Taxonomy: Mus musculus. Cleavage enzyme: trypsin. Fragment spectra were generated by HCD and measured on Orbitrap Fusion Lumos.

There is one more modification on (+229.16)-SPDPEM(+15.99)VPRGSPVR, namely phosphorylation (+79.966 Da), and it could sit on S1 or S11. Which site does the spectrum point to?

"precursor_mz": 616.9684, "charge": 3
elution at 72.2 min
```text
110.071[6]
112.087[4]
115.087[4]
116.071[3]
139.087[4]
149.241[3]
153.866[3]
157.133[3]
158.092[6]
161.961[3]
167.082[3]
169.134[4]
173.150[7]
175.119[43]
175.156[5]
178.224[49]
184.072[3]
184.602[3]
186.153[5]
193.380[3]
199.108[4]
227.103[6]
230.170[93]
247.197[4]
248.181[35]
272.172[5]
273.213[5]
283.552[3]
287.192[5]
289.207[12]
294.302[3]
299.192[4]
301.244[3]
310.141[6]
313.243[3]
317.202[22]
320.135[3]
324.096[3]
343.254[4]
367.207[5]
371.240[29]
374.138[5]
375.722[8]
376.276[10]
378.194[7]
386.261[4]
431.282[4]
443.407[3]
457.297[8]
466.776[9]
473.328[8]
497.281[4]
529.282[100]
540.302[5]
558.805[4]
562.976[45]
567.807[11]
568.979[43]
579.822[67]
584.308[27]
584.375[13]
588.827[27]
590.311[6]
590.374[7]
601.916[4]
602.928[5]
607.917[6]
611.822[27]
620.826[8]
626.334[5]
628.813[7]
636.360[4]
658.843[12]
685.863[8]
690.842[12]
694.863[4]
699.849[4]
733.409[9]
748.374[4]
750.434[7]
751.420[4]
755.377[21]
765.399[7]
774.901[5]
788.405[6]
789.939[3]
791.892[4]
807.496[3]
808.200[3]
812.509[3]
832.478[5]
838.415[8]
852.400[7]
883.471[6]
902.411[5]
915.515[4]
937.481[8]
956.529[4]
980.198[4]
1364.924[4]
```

The peptide is (+229.16)-SPDPEM(+15.99)VPRGS(+79.97)PVR, with the modification on S11. For b1 at 317.202, b3 at 529.282 and b5 at 755.377, S11 gives a match and placement on S1 gives none.

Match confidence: 99%
Peak annotations: y1 = 175.119, y3 = 371.240, b1 = 317.202, b3 = 529.282, b4 = 626.334, b5 = 755.377, b6 = 902.411, y1-NH3 = 158.092, y5-H3PO4 = 497.281, y7-H3PO4 = 750.434, y7-H3PO4++ = 375.722, y11-H3PO4++ = 611.822, b6-CH4SO = 838.415, b7-CH4SO = 937.481, b11-H3PO4++ = 690.842, a1 = 289.207, a2 = 386.261, precursor-H3PO4+++ = 584.308, PDP internal = 310.141, PEM(+15.99) internal = 374.138, imm(R-NH3) = 112.087, whole tag = 230.170